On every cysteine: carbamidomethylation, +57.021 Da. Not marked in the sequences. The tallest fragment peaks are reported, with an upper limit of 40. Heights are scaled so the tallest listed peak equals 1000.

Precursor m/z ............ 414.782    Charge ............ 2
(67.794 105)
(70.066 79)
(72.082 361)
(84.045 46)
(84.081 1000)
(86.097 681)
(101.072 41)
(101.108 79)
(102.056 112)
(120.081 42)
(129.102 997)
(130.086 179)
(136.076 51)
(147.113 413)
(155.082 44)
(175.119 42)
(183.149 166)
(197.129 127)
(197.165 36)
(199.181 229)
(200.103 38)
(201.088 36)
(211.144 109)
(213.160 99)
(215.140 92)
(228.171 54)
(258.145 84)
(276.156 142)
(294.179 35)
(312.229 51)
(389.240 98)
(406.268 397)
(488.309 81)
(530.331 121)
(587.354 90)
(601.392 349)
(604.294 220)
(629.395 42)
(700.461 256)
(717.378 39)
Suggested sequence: KVIVIEK
Assignment confidence: 99%
Molecular formula: C39H73N9O10
Theoretical neutral mass: 827.5480 Da
Intensity explained: 77%
Backbone bonds with an ion: 6 of 6
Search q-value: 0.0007
Neutral mass: 827.549 Da
Residues whose order the peaks leave open: none
Interpreted peaks:
* 72.082 = imm. V
* 84.045 = imm. E-H2O
* 84.081 = imm. K-NH3
* 86.097 = imm. L/I
* 101.108 = a1+
* 102.056 = imm. E
* 129.102 = y1-H2O+
* 130.086 = y1-NH3+
* 147.113 = y1+
* 211.144 = b2-NH3+
* 213.160 = internal VI
* 228.171 = b2+
* 258.145 = y2-H2O+
* 276.156 = y2+
* 312.229 = internal VIV
* 389.240 = y3+
* 406.268 = prec-NH3++
* 488.309 = y4+
* 601.392 = y5+
* 700.461 = y6+

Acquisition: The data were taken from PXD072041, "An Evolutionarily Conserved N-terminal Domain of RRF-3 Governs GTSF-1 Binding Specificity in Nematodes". The study's record names Caenorhabditis briggsae and Pristionchus pacificus. Conditions of this sample: material: whole animals (gravid adults); genotype: wild type; treatment: IgG control (rabbit IgG); time: adult; extract: immunoprecipitation. Digested with trypsin. Fragmentation: HCD; instrument: Q Exactive Plus.